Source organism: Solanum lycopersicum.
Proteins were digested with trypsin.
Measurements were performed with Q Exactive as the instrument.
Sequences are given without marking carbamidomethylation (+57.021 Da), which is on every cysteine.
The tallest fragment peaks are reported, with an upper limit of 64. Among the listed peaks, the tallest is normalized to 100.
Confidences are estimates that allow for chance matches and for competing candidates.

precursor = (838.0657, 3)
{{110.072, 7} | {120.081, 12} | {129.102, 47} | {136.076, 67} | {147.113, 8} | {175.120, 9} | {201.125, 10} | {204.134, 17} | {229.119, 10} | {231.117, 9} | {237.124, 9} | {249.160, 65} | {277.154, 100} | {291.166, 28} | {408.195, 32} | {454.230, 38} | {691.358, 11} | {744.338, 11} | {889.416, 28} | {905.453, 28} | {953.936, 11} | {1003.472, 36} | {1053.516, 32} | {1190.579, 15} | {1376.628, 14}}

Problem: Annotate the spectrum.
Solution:
147.113,y1 +K
204.134,y2 +G
291.166,y3 +S
454.230,y4 +Y
1053.516,y11
1190.579,y12 +H
889.416,y18++
953.936,y19++ +E
1003.472,y20++ +V
277.154,b2 +LY
408.195,b3 +M
129.102,y1-H2O
744.338,y15-NH3++
249.160,a2
201.125,VE-CO internal
229.119,VE internal
231.117,MV internal
110.072,imm H
136.076,imm Y

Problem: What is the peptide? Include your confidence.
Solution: LYMVVEMAAQGEHGGTAEAIYSGK
P(correct): 99%
Could also be: none close

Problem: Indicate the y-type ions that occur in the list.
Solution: y1, y2, y3, y4, y11, y12, y18, y19 and y20.

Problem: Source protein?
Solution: Vesicle-fusing ATPase (A0A3Q7FAZ1), residues 651 to 674.

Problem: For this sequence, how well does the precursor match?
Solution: From the calculated m/z, 838.0664, an error of -0.8 ppm follows.